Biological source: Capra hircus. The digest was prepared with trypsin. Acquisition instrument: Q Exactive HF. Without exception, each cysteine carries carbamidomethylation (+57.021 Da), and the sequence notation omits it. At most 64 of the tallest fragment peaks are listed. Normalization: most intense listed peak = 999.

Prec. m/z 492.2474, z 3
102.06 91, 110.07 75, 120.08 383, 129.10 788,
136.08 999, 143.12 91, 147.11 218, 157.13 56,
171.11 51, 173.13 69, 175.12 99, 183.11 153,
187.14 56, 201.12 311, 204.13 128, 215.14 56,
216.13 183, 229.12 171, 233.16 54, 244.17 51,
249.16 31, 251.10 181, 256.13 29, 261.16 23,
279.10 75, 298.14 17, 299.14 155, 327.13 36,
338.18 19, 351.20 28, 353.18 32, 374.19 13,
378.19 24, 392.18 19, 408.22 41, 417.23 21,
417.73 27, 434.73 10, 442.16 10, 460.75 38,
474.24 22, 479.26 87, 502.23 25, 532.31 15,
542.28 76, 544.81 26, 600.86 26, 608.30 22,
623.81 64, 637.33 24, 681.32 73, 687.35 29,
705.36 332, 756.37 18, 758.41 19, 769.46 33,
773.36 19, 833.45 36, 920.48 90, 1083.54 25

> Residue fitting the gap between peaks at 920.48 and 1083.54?
For a gap of 163.06, the match is tyrosine (Y), with residue mass 163.06.

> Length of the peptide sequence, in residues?
13 residues.

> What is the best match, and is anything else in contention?
LDYYSKPEAGFGK 0.99

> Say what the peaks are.
102.06 Imm-E | 120.08 Imm-F | 129.10 y(1)-18 | 136.08 Imm-Y | 147.11 y(1) | 201.12 a(2) | 204.13 y(2) | 216.13 int(SK) | 229.12 b(2) | 251.10 int(YS) | 279.10 int(DY) | 298.14 int(PEA) | 299.14 int(YY-28) | 327.13 int(YY) | 351.20 y(3) | 353.18 y(7)^2 | 392.18 b(3) | 408.22 y(4) | 417.23 y(8)^2 | 442.16 int(DYY) | 460.75 y(9)^2 | 479.26 y(5) | 502.23 int(PEAGF) | 542.28 y(10)^2 | 608.30 y(6) | 623.81 y(11)^2 | 681.32 y(12)^2 | 687.35 y(7)-18 | 705.36 y(7) | 833.45 y(8) | 920.48 y(9) | 1083.54 y(10)